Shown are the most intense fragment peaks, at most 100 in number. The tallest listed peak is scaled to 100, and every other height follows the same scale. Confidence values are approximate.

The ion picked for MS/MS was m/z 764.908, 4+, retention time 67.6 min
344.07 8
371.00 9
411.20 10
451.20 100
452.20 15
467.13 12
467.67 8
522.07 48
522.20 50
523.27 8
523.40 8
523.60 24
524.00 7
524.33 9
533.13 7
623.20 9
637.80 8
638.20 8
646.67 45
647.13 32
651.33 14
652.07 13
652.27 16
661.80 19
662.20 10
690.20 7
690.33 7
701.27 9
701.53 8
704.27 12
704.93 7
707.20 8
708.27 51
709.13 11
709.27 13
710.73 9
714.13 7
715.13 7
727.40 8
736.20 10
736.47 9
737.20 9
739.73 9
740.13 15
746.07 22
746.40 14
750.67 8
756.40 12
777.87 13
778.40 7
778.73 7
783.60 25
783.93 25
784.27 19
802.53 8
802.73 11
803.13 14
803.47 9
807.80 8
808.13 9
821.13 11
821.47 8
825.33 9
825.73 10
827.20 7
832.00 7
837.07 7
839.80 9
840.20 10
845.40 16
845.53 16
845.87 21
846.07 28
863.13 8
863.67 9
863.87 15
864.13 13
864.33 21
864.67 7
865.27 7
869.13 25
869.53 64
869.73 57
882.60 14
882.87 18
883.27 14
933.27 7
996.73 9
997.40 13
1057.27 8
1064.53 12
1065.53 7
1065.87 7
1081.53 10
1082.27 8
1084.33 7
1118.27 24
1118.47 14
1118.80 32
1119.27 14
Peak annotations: y1 at 451.20, y1 isotope at 452.20, y2 at 522.20, y2 isotope at 523.27, b3 at 623.20, b8(2+) at 646.67, y3 at 651.33, y4-18 at 690.20, b9(2+) at 704.27, y4 at 708.27, y4 isotope at 709.13, y5 at 821.47, y13(2+) at 825.33, b5 at 864.33, y14(2+) at 882.87, b7 at 1064.53, b7 isotope at 1065.53, b17(2+) at 1118.80
Peptide matches:
1. (tmtpro)-NGFIQSLK(succ)DDPSQSTNVLGEAK(tmtpro) | very likely
Elemental formula: C120[13C]14H216N30[15N]4O46
Calculated mass: 3055.5959 Da
Explained intensity: 28%
Bonds covered: 10 of 21
Taxon: Staphylococcus aureus
Residues the ladder does not order: N1-F3, I4-Q5, S6-L7, D10-V17

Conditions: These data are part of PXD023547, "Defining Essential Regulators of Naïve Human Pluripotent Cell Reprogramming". organism=Homo sapiens. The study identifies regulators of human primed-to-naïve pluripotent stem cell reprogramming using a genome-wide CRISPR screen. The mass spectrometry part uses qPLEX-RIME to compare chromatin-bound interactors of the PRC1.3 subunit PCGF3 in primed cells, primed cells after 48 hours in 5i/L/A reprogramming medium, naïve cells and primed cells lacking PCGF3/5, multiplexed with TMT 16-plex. The digestion used trypsin. The instrument was Orbitrap Fusion Lumos, and the fragmentation method was CID. MS2 resolution: low (0.5 m/z tolerance).